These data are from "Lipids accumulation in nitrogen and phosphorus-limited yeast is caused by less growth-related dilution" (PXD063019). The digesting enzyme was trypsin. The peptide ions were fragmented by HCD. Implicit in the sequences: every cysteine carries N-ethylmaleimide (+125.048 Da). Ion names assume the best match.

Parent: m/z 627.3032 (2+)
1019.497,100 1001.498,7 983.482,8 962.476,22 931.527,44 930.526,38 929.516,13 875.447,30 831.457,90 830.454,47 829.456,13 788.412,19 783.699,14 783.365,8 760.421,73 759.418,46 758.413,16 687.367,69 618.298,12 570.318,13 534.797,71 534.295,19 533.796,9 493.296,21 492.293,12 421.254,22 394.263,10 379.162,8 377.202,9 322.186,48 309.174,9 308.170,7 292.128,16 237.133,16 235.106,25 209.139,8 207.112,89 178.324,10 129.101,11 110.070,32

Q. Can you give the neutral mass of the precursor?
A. Evaluating 2 × (m/z − 1.00728) gives 1252.592 Da.

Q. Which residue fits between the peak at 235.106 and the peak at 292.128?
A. Taking the difference yields 57.022, in agreement with glycine (G), residue mass 57.021.

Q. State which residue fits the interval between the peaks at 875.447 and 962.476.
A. That is a gap of 87.029, so it matches serine (S) (residue mass 87.032).

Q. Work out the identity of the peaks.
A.
  377.20 y3
  687.37 y7
  788.41 y8
  875.45 y9
  962.48 y10
  1019.50 y11
  235.11 b2
  292.13 b3
  379.16 b4
  129.10 y1-H2O
  207.11 a2
  618.30 prec-H2O²⁺

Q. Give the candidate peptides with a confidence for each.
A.
  SFGSSTPAAATEK (prob. 99%)

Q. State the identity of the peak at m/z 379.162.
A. The annotation at m/z 379.162 is b4, which stands for the first 4 residues (SFGS), charge 1+.